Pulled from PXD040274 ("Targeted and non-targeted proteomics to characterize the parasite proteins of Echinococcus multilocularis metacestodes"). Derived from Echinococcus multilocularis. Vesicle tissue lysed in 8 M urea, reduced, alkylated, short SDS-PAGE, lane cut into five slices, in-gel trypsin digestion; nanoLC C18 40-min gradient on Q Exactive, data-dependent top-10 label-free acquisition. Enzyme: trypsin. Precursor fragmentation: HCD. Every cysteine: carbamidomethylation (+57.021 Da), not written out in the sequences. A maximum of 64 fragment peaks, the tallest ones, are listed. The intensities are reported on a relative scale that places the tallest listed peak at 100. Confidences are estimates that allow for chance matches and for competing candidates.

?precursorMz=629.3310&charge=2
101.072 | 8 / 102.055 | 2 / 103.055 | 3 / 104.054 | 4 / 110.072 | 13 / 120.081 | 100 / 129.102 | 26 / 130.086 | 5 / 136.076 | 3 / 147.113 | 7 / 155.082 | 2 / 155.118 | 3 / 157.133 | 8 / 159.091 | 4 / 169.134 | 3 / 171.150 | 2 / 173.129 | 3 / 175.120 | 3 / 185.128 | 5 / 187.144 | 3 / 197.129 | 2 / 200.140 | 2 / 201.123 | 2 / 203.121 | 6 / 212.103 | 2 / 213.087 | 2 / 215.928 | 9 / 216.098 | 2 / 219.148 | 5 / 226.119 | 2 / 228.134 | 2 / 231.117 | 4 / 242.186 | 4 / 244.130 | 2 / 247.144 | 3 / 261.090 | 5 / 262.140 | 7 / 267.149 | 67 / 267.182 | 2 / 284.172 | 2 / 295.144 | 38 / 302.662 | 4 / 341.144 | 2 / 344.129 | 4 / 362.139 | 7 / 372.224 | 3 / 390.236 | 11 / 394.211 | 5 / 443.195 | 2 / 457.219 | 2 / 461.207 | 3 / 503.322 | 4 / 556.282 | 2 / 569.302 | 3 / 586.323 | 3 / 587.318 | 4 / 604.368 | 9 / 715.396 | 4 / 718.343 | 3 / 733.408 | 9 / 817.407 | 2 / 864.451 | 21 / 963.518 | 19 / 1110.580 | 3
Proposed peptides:
* FFVMETLKDK [near certain]
Calculated mass: 1256.6475 Da; Error: -0.0 ppm; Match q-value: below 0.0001; Protein: Citrate transport protein (EmuJ_000902600, A0A068YA31); Neutral mass: 1256.647 Da
Peak labels:
ion	m/z
Imm-E	102.055
Imm-M	104.054
Imm-F	120.081
y(1)-H2O	129.102
y(1)-NH3	130.086
y(1)	147.113
int. VM-CO	203.121
int. FV-CO	219.148
int. VM	231.117
int. LK	242.186
y(2)-H2O	244.130
int. FV	247.144
int. ME	261.090
y(2)	262.140
a(2)	267.149
b(2)	295.144
int. MET-H2O	344.129
int. MET	362.139
y(3)-H2O	372.224
y(3)	390.236
b(3)	394.211
int. VMET	461.207
y(4)	503.322
b(9)^2+	556.282
y(5)	604.368
y(6)-H2O	715.396
y(6)	733.408
y(7)	864.451
y(8)	963.518
y(9)	1110.580